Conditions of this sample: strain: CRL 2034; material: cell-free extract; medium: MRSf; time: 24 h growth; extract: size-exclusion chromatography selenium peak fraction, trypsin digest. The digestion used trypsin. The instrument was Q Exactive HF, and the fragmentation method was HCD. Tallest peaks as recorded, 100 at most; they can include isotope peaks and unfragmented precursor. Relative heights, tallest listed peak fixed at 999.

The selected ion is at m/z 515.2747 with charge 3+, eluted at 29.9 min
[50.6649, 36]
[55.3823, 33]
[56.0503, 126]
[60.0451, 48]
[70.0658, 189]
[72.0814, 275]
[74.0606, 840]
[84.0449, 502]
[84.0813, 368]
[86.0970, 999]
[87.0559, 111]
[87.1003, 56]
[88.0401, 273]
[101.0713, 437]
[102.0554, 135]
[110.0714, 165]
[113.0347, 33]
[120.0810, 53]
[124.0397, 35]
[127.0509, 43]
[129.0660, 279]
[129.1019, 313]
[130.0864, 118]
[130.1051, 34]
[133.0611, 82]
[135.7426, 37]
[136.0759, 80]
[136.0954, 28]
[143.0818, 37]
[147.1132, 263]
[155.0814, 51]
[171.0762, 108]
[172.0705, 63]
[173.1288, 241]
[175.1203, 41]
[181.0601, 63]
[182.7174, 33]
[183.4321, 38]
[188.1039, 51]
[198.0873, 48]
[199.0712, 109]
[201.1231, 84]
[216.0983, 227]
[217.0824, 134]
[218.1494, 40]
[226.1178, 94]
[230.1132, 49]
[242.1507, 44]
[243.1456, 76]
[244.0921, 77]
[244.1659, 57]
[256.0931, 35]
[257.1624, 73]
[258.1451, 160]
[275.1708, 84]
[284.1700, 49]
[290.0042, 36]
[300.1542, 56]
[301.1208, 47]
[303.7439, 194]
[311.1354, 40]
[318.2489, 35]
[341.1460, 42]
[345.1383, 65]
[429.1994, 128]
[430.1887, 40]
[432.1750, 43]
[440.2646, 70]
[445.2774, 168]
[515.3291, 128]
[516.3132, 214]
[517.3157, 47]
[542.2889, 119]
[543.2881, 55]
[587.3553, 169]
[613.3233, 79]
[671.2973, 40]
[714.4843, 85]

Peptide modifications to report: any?
None to report.

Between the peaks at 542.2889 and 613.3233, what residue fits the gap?
Delta = 71.0344; match: alanine (A) (residue mass 71.0371).

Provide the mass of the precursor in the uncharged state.
1542.802 Da, obtained as 3 × (m/z − 1.00728).

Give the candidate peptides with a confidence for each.
NKADIATDQAAGLQK (prob. 99%)

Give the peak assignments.
147.1132 -> y1, 74.0606 -> y1++, 275.1708 -> y2, 445.2774 -> y4, 587.3553 -> y6, 243.1456 -> b2, 542.2889 -> b5, 613.3233 -> b6, 129.1019 -> y1-H2O, 130.0864 -> y1-NH3, 257.1624 -> y2-H2O, 258.1451 -> y2-NH3, 226.1178 -> b2-NH3, 87.0559 -> a1, 242.1507 -> int AGL, 300.1542 -> int ADI, 345.1383 -> int TDQ, 84.0449 -> imm Q-NH3, 84.0813 -> imm K-NH3, 86.0970 -> imm L/I, 88.0401 -> imm D, 101.0713 -> imm Q, 87.1003 -> imm L/I iso1, 130.1051 -> y1-H2O iso1, 543.2881 -> b5 iso1

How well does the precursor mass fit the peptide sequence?
Using the theoretical m/z of 515.2740, one obtains an error of +1.3 ppm.

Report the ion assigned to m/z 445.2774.
What appears at m/z 445.2774 is y4, namely the last 4 residues (GLQK), charge 1+.

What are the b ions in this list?
b2, b5 and b6.

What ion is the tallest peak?
Ion: imm L/I. m/z: 86.0970. Corresponds to the immonium ion of leucine or isoleucine.